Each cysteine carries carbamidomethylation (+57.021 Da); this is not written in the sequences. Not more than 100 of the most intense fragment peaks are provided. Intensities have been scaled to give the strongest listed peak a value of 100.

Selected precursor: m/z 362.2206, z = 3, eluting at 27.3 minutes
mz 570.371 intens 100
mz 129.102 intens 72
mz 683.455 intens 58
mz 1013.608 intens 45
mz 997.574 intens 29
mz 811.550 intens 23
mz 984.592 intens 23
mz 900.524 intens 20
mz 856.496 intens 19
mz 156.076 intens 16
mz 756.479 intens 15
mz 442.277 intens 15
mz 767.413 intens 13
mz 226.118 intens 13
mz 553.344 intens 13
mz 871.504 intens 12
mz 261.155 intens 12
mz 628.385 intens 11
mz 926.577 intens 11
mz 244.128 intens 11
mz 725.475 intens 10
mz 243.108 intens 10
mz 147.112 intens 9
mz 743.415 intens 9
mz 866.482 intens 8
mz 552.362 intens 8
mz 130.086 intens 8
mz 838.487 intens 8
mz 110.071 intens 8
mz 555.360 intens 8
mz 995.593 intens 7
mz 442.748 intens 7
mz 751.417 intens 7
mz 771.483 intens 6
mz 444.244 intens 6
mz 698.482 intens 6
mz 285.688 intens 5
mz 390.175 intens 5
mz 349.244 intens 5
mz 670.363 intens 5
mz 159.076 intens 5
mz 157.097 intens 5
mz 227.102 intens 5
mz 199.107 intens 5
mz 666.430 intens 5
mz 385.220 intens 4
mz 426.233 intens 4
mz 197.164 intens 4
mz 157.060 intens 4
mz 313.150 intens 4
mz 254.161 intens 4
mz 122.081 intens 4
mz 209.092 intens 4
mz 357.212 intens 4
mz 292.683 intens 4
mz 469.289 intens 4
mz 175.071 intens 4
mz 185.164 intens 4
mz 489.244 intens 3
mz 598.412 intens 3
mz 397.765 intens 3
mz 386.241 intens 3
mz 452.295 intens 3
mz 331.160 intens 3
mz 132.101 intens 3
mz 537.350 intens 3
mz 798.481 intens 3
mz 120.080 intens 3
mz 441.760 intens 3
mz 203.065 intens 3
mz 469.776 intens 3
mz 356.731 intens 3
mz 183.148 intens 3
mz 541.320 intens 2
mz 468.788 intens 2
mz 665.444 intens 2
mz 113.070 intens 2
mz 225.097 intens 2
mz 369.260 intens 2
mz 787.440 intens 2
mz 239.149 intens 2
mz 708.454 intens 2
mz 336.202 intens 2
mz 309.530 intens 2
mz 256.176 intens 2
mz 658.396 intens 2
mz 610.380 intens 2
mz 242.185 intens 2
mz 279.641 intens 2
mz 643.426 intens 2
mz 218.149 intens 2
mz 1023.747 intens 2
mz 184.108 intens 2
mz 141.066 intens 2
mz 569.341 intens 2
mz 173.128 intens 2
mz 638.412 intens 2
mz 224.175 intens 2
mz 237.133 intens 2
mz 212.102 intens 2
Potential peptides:
1. ASDKLPRVAK, 0.99
Calculated monoisotopic mass: 1083.6400 Da
Precursor mass error: -0.1 ppm
Bond coverage: 7 of 9
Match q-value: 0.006
Protein: Protein phosphatase 1G (PPM1G, O15355)
Taxon: Homo sapiens
Measured neutral mass: 1083.640 Da
Fragment ions: y1-H2O 129.102, y1-NH3 130.086, b2-H2O 141.066, y1 147.112, b2 159.076, y2 218.149, y5(2+) 285.688, y8(3+) 309.530, internal SDK-H2O 313.150, internal SDK 331.160, internal DKL 357.212, y7-NH3(2+) 397.765, internal SDKL 444.244, b9(2+) 469.776, y5-NH3 553.344, y5 570.371, y6-NH3 666.430, y6 683.455, y7 811.550, y8 926.577, y9-H2O 995.593, y9 1013.608

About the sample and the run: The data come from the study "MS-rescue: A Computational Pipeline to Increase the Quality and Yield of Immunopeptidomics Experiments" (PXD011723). The sample was sourced from Homo sapiens. The samples were not digested with a protease. The mass spectrometer was Orbitrap Fusion Lumos.